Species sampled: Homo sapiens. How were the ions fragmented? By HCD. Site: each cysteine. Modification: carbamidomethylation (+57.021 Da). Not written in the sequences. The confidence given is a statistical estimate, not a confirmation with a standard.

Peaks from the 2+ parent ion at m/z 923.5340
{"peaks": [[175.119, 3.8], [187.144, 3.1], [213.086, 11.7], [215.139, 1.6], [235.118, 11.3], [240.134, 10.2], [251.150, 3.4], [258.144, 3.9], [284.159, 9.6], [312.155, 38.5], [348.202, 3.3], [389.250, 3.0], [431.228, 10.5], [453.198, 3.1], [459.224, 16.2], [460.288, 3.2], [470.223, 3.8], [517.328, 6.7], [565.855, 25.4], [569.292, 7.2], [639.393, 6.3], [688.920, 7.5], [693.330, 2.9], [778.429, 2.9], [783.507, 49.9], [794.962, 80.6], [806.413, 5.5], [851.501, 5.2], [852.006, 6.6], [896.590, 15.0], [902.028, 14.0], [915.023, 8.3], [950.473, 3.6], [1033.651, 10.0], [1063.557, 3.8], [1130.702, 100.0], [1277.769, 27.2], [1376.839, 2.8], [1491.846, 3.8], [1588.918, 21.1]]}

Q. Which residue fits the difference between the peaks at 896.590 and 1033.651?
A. Gap 137.061: histidine (H), residue mass 137.059.

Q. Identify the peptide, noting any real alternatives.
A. [Carbamyl]-TIPDVFPHLPLIAITR - secure

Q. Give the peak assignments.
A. 175.119 is y1; 389.250 is y3; 460.288 is y4; 783.507 is y7; 896.590 is y8; 1033.651 is y9; 517.328 is y9++; 1130.702 is y10; 565.855 is y10++; 1277.769 is y11; 639.393 is y11++; 1376.839 is y12; 688.920 is y12++; 1588.918 is y14; 794.962 is y14++; 851.501 is y15++; 258.144 is b2; 470.223 is b4; 569.292 is b5; 950.473 is b8; 1063.557 is b9; 240.134 is b2-H2O; 915.023 is p-NH3++; 187.144 is int. IT-CO; 213.086 is int. PD; 215.139 is int. IT; 235.118 is int. PH; 251.150 is int. HL; 312.155 is int. PDV; 348.202 is int. PHL; 459.224 is int. PDVF; 693.330 is int. PDVFPH; 852.006 is y15++ isotope

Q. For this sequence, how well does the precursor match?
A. A theoretical m/z of 923.5329 puts the error at +1.2 ppm.